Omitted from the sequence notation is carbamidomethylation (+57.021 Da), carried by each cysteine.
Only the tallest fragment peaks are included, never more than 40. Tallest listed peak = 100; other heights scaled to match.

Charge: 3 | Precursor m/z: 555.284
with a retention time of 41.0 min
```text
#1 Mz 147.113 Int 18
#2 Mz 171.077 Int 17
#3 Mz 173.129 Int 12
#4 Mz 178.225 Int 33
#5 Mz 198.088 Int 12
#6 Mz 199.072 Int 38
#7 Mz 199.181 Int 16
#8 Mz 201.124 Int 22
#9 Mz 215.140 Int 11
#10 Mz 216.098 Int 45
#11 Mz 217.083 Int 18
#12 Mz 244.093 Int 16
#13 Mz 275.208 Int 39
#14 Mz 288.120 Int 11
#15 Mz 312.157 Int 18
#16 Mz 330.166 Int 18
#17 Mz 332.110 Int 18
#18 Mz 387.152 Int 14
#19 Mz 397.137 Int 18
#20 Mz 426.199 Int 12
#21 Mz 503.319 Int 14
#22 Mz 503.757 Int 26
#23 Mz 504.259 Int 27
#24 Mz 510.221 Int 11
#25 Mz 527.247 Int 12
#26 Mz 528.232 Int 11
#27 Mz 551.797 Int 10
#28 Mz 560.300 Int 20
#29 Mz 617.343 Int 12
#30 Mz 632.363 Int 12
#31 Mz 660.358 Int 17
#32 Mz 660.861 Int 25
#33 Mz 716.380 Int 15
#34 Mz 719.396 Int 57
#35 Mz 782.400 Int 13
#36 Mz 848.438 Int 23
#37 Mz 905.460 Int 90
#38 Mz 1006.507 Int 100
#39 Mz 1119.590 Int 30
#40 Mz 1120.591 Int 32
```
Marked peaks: y1 +K = 147.11, y2 +K = 275.21, y4 +DI = 503.32, y5 +E = 632.36, y6 +S = 719.40, y7 +E = 848.44, y8 +G = 905.46, y9 +T = 1006.51, y9++ = 503.76, y10 +L = 1119.59, y10++ = 560.30, y12++ +SL = 660.36, b2 +TN = 216.10, b2-H2O = 198.09, b2-NH3 = 199.07, b5-H2O = 527.25, b5-NH3 = 528.23, int(SL-CO) = 173.13, int(SL) = 201.12, int(LT) = 215.14, int(ES) = 217.08, int(NE) = 244.09, int(TGE) = 288.12, int(ESL-H2O) = 312.16, int(ESL) = 330.17, int(SED) = 332.11, y9++ isotope = 504.26, y12++ isotope = 660.86, y10 isotope = 1120.59
Proposed peptides:
  TNESLLTGESEDIKK (confidence 0.99)
PTMs: none | Explained intensity: 82% | Cleavages seen: 11 of 14 | Source protein: P-type sodium-transporting ATPase4 (PBANKA_0610400, A0A509AJJ3) | Protein's organism: Plasmodium berghei | Precursor neutral mass: 1662.830 Da | Residues whose order the peaks leave open: T1-N2, S4-L5, D12-I13

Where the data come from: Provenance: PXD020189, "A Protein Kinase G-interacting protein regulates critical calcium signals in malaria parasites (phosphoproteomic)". Species of origin: Plasmodium berghei ANKA. Enzyme: trypsin. The mass spectrometer was Orbitrap Fusion Lumos.